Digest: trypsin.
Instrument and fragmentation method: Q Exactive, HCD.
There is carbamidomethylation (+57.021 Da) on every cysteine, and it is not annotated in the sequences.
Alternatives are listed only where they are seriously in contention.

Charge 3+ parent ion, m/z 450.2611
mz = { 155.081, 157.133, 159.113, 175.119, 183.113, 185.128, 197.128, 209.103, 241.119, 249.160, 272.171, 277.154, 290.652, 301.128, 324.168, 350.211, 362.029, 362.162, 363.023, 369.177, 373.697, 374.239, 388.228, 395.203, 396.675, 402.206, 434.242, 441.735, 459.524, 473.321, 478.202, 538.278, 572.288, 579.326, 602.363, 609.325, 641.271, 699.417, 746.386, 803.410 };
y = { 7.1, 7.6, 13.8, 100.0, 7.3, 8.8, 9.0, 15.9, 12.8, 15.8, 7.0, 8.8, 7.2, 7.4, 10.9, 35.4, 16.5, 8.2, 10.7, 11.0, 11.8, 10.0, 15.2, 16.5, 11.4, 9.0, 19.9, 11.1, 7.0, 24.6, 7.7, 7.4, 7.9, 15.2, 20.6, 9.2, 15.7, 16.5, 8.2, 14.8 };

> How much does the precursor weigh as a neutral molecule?
1347.761 Da = 3 × (m/z − 1.00728).

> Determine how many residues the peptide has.
It contains 13 residues.

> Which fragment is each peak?
  175.119 y1
  473.321 y4
  602.363 y5
  699.417 y6
  350.211 y6++
  388.228 y11+++
  324.168 b3
  395.203 b4
  579.326 b6
  159.113 a2
  157.133 internal AI-CO
  185.128 internal AI
  209.103 internal HA
  369.177 internal AAPE

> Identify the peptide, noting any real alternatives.
SVHAIAAPEGLKR [0.99]